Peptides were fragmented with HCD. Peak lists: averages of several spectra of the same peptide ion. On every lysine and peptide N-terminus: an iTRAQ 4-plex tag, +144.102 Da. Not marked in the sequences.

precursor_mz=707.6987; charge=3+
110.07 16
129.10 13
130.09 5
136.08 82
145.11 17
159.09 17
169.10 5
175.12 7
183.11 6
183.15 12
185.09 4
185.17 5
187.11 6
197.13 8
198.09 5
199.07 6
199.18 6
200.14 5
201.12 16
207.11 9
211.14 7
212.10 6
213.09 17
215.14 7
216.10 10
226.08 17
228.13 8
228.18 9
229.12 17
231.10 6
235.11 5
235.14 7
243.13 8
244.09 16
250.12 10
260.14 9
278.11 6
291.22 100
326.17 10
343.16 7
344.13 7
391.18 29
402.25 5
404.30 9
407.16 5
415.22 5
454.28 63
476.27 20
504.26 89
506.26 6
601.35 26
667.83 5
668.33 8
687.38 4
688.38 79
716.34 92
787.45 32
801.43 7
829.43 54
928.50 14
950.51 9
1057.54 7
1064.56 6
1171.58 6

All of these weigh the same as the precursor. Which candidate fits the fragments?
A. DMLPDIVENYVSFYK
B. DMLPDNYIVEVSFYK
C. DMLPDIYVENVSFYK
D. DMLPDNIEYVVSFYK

Candidate A: DMLPDIVENYVSFYK.

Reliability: high, 99%
Explained peaks:
291.22  y1
454.28  y2
601.35  y3
688.38  y4
787.45  y5
950.51  y6
1064.56  y7
260.14  b1
391.18  b2
504.26  b3
716.34  b5
829.43  b6
928.50  b7
1057.54  b8
1171.58  b9
476.27  a3
801.43  a6
169.10  VS-H2O internal
183.15  LP-CO internal
185.09  PD-CO internal
187.11  VS internal
201.12  DI-CO internal
207.11  SF-CO internal
211.14  LP internal
213.09  PD internal
216.10  EN-CO internal
226.08  EN-H2O internal
229.12  DI internal
235.11  SF internal
244.09  EN internal
250.12  NY-CO internal
278.11  NY internal
326.17  LPD internal
343.16  VEN internal
407.16  ENY internal
668.33  PDIVEN internal
136.08  imm(Y)
145.11  cleaved tag